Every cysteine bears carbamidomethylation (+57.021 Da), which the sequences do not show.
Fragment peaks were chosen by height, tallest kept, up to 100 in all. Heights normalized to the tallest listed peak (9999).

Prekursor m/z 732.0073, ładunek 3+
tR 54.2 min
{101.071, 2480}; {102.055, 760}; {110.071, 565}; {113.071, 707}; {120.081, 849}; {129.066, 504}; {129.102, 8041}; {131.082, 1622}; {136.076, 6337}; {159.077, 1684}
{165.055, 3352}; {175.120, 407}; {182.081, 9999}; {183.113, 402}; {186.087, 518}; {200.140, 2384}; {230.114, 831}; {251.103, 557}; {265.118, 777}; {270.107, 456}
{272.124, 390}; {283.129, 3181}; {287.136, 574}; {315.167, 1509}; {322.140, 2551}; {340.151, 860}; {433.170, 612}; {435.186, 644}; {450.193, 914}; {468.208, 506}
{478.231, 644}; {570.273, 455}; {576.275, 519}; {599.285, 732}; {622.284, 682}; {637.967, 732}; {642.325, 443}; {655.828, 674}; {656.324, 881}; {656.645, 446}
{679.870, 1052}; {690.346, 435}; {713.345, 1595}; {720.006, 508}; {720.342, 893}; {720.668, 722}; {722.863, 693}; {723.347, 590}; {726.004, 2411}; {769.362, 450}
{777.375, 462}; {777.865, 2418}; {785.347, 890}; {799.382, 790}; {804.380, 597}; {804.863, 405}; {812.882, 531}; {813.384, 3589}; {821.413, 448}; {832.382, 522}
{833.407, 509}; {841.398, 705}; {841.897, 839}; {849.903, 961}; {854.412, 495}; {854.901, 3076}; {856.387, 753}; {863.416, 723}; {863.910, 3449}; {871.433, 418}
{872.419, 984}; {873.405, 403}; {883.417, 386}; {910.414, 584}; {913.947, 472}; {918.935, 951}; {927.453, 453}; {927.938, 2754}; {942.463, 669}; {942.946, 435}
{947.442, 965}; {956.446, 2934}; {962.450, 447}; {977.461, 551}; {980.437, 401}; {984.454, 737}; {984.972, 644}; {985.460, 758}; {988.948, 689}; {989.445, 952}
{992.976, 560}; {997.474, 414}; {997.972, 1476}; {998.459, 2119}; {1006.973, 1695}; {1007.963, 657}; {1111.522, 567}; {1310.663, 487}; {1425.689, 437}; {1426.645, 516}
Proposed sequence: AKDYGSYAQGRIN[+0.9840]EATQGTY (fairly high, 95%)
Chemical formula: C94H140N26O35
Calculated monoisotopic mass: 2192.9974 Da
Precursor error: +1.2 ppm
Bonds covered: 16 of 19
Measured neutral mass: 2193.000 Da
Order taken from the database: A1-K2, G5-S6, G10-R11
Explained peaks:
182.081 y1
283.129 y2
340.151 y3
468.208 y4
200.140 b2
315.167 b3
478.231 b4
622.284 b6
785.347 b7
856.387 b8
984.454 b9
599.285 b11++
1310.663 b12
655.828 b12++
1425.689 b13
713.345 b13++
777.865 b14++
813.384 b15++
863.910 b16++
927.938 b17++
956.446 b18++
1006.973 b19++
265.118 y2-H2O
322.140 y3-H2O
450.193 y4-H2O
988.948 y18-H2O++
183.113 b2-NH3
804.380 b15-H2O++
804.863 b15-NH3++
854.901 b16-H2O++
918.935 b17-H2O++
947.442 b18-H2O++
997.972 b19-H2O++
998.459 b19-NH3++
726.004 prec-H2O+++
131.082 int GT-CO
159.077 int GT
186.087 int QG
230.114 int TQ
251.103 int SY
287.136 int TQG
101.071 imm Q
102.055 imm E
136.076 imm Y
656.324 b12++ M+1
985.460 b9 M+1
989.445 y18-H2O++ M+1

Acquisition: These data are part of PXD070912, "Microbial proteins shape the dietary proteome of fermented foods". Recorded for this sample: material: tempeh; extract: SDS lysate, S-Trap tryptic peptides. Enzyme: trypsin. The instrument was Orbitrap Exploris 480, and the fragmentation method was HCD.